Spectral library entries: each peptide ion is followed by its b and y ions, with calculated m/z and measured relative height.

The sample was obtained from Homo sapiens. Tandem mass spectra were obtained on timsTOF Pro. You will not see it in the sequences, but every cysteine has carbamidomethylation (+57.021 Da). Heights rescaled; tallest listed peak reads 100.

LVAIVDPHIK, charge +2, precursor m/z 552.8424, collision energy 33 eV
260.197[15] = y2
284.197[13] = b3
397.256[22] = y3
397.281[13] = b4
494.309[51] = y4
609.336[14] = y5
611.376[11] = b6
708.404[43] = y6
708.429[9] = b7
821.488[45] = y7
845.488[10] = b8
892.525[100] = y8
991.594[12] = y9

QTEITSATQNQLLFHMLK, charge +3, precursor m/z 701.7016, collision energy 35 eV
472.240[76] = b4
528.296[63] = y4
572.321[69] = y9++
636.350[17] = y10++
675.365[53] = y5
686.874[74] = y11++
722.392[83] = y12++
731.357[38] = b7
765.909[50] = y13++
788.449[79] = y6
816.432[56] = y14++
872.974[82] = y15++
901.533[42] = y7
937.496[100] = y16++
1029.591[46] = y8
1143.634[33] = y9
1271.693[39] = y10
1372.741[7] = y11

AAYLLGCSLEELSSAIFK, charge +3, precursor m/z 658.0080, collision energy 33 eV
204.136[68] = y3++
294.181[67] = y2
306.145[74] = b3
407.265[54] = y3
419.229[54] = b4
532.313[90] = b5
565.334[100] = y5
589.334[59] = b6
612.330[81] = y11++
652.366[84] = y6
720.856[70] = y13++
749.365[88] = b7
765.451[68] = y7
836.397[76] = b8
894.493[77] = y8
1023.536[68] = y9
1078.524[66] = b10
1136.620[58] = y10
1223.652[39] = y11
1383.682[32] = y12

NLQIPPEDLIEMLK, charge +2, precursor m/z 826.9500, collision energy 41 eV
356.193[100] = b3
469.277[59] = b4
520.280[86] = y4
566.330[77] = b5
907.452[8] = b8
1087.570[17] = y9
1184.623[26] = y10
1297.707[27] = y11
1538.850[17] = y13

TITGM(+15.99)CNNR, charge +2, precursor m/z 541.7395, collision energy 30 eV
403.205[31] = y3
563.235[66] = y4
710.271[29] = y5
767.292[44] = y6
868.340[100] = y7

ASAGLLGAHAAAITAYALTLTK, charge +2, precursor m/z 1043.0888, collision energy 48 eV
361.245[40] = y3
462.292[29] = y4
513.303[13] = b6
570.325[20] = b7
575.376[29] = y5
646.413[37] = y6
778.421[100] = b9
809.477[34] = y7
849.458[23] = b10
880.514[40] = y8
920.495[30] = b11
981.562[40] = y9
991.532[21] = b12
1094.646[22] = y10
1104.616[26] = b13
1236.720[21] = y12
1276.701[24] = b15
1439.764[32] = b16
1444.816[28] = y14
1572.874[23] = y16

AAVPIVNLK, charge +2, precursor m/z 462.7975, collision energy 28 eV
260.197[31] = y2
339.203[24] = b4
374.240[26] = y3
473.308[72] = y4
586.392[46] = y5
683.445[100] = y6
782.513[26] = y7
853.551[25] = y8

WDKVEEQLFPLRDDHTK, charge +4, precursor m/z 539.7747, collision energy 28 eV
385.219[50] = y3
491.259[54] = y8++
500.246[14] = y4
621.336[71] = y10++
658.320[100] = b5
685.365[60] = y11++
787.362[42] = b6
814.407[58] = y13++
863.942[47] = y14++
981.511[38] = y8
985.503[41] = y16++
1128.580[66] = y9